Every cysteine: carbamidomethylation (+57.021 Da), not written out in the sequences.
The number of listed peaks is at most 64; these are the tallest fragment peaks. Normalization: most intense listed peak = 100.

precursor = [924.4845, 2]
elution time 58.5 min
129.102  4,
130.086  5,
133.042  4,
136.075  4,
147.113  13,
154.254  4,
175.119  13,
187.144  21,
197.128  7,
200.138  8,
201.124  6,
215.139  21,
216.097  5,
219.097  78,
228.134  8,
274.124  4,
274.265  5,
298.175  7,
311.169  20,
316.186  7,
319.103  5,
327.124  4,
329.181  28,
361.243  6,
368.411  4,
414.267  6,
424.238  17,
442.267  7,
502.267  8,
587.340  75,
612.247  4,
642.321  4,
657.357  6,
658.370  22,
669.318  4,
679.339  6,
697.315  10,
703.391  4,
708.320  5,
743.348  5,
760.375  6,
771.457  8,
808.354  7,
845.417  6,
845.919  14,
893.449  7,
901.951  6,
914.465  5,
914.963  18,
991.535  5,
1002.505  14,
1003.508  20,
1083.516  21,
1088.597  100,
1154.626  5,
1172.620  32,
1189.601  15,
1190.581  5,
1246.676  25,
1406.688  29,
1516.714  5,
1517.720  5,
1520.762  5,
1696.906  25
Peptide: LTNLCGTPGYLAPETLK, about even; ITNLCGTPGYLAPETLK, about even
Leucine and isoleucine cannot be told apart here.
Neutral mass: 1846.954 Da
Assigned peaks, taking the likeliest candidate: 129.102 = y1-H2O, 130.086 = y1-NH3, 133.042 = immonium C(cam), 136.075 = immonium Y, 147.113 = y1, 187.144 = a2, 197.128 = b2-H2O, 200.138 = int NL-CO, 215.139 = b2, 216.097 = int TN, 228.134 = int NL, 274.124 = int LC, 311.169 = b3-H2O, 329.181 = b3, 361.243 = y3, 414.267 = a4, 442.267 = b4, 502.267 = int PGYLA, 587.340 = y5, 658.370 = y6, 743.348 = b7-NH3, 760.375 = b7, 771.457 = y7, 991.535 = y9, 1088.597 = y10, 1172.620 = y11-NH3, 1190.581 = b11, 1246.676 = y12, 1406.688 = y13

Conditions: This one is from Drosophila melanogaster. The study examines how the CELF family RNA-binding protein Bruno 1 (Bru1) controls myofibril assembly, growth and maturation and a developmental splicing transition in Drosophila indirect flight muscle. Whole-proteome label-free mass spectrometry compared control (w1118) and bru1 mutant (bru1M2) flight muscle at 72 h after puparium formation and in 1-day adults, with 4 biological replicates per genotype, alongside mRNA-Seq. Digested with trypsin. The peptide ions were fragmented by HCD; the mass spectrometer was Q Exactive HF.